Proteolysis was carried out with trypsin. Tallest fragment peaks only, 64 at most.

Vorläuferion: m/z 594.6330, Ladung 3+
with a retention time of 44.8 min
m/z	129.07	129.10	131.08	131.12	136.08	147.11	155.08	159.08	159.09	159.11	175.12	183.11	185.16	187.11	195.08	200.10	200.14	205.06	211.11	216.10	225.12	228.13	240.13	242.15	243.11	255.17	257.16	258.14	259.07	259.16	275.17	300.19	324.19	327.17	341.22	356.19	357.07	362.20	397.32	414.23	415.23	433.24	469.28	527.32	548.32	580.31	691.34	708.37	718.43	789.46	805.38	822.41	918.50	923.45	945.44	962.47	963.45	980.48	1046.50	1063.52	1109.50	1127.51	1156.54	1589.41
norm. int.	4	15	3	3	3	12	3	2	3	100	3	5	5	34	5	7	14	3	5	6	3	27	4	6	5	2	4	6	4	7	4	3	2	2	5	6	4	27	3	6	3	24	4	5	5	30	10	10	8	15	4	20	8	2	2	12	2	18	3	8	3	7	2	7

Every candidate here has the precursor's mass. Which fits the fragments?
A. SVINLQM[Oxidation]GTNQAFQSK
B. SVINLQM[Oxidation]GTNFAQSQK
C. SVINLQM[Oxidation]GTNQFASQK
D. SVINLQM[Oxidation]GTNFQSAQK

SVINLQM[Oxidation]GTNQFASQK (C).

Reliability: 99%
Ion assignments: 129.10 -> y1-H2O | 131.08 -> internal-GT-CO | 147.11 -> y1 | 159.08 -> internal-GT | 159.11 -> a2 | 187.11 -> b2 | 200.14 -> internal-IN-CO | 205.06 -> internal-M[Oxidation]G | 216.10 -> internal-TN | 228.13 -> internal-IN | 242.15 -> internal-LQ | 243.11 -> internal-NQ | 257.16 -> y2-H2O | 258.14 -> y2-NH3 | 275.17 -> y2 | 300.19 -> b3 | 341.22 -> internal-INL | 356.19 -> internal-NLQ | 362.20 -> y3 | 414.23 -> b4 | 415.23 -> y4-H2O | 433.24 -> y4 | 469.28 -> internal-INLQ | 527.32 -> b5 | 580.31 -> y5 | 691.34 -> y6-NH3 | 708.37 -> y6 | 805.38 -> y7-NH3 | 822.41 -> y7 | 923.45 -> y8 | 962.47 -> y9-H2O | 963.45 -> y9-NH3 | 980.48 -> y9 | 1063.52 -> y10-CH4SO | 1109.50 -> y10-H2O | 1127.51 -> y10